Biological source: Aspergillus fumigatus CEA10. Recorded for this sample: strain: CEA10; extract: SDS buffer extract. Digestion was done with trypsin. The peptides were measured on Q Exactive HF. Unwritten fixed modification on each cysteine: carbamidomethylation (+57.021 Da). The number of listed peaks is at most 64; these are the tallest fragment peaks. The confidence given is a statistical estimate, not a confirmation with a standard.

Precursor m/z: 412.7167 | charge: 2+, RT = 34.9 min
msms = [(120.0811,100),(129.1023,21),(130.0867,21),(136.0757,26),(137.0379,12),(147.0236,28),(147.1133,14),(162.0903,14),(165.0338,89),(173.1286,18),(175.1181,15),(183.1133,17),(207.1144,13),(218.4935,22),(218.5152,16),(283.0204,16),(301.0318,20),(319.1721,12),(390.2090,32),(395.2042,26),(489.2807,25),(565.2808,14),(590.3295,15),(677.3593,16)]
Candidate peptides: {"FSTVAGSR": 0.99}
Calculated mass: 823.4188 Da; Mass error: +0.0 ppm; Bonds covered: 6 of 7; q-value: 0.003; Protein: Catalase B (catB, Q92405); Residues: 140-147; Species: Aspergillus fumigatus; Neutral mass: 823.419 Da; Residues whose order the peaks leave open: G6-S7
Fragment matches: 120.08: imm. F, 175.12: y1, 207.11: a2, 319.17: y3, 390.21: y4, 489.28: y5, 590.33: y6, 677.36: y7